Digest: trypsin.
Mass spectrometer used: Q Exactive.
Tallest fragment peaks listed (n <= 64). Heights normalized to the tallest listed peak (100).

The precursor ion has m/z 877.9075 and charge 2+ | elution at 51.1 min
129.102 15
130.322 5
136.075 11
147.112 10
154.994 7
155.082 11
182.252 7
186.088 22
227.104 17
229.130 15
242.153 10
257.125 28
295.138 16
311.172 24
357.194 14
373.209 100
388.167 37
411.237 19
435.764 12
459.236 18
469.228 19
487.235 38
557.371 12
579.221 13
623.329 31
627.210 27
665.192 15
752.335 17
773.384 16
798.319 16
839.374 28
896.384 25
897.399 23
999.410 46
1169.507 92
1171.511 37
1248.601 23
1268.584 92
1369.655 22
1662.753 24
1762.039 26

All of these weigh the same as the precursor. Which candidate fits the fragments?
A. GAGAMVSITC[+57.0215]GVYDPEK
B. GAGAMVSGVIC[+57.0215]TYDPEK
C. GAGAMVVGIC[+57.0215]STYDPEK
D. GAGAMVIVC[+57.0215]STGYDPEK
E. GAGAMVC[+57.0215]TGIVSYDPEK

GAGAMVVGIC[+57.0215]STYDPEK, listed as C. Matched b and y ion counts: 7 for A, 8 for B, 10 for C, 8 for D and 7 for E.

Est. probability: 99%
Fragment ions:
m/z 147.112: y1+ +K
m/z 373.209: y3+ +PE
m/z 839.374: y7+
m/z 999.410: y8+ +C[+57.0215]
m/z 1169.507: y10+ +GI
m/z 1268.584: y11+ +V
m/z 186.088: b3+ +GAG
m/z 257.125: b4+ +A
m/z 388.167: b5+ +M
m/z 487.235: b6+ +V
m/z 129.102: y1-H2O+
m/z 469.228: b6-H2O+
m/z 229.130: a4+
m/z 459.236: a6+
m/z 227.104: internal PE
m/z 136.075: imm Y